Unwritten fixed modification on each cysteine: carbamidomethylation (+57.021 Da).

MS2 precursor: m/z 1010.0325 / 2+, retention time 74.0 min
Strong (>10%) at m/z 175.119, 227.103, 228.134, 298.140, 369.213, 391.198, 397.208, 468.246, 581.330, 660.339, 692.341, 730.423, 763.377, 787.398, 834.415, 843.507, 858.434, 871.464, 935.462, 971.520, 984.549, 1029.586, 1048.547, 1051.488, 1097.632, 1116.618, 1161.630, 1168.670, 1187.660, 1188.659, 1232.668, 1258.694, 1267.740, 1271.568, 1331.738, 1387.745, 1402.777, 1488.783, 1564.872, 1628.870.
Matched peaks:
y1: 175.12
y6: 692.34
y7: 763.38
y8: 834.42
y9: 935.46
y10: 1048.55
y11: 1161.63
y12: 1232.67
y13: 1331.74
y14: 1402.78
y16: 1628.87
b2: 228.13
b3: 391.20
b7: 787.40
b8: 858.43
b9: 971.52
y9-CH4SO: 871.46
y10-CH4SO: 984.55
y11-CH4SO: 1097.63
y12-CH4SO: 1168.67
y13-CH4SO: 1267.74
y16-CH4SO: 1564.87
internal-PE: 227.10
internal-PEA: 298.14
internal-PEAV: 397.21
internal-PEAVA: 468.25
internal-PEAVAL: 581.33
Peptide candidates:
  LNYPEAVALITAAIM[+15.9949]EGAR, probability 99%
Modified residues: oxidation on M15
Precursor error: -0.1 ppm
Backbone bonds with an ion: 12 of 18
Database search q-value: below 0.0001
From protein: Urease subunit gamma (ureA, O30334)
Protein positions: 30-48
Observed mass: 2018.050 Da
Order taken from the database: L1-N2, P4-E5, I14-A18

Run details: The sample was sourced from Cupriavidus necator H16. The sample: strain: H16 (DSM 428); genome: GCA_000009285.2; material: whole cells; setting: chemostat steady state; medium: minimal medium, ammonium limitation (fructose carbon source); dilution rate: 0.25 per hour. The peptides come from proteins digested with trypsin. Tandem mass spectra were obtained on Q Exactive HF by means of HCD fragmentation.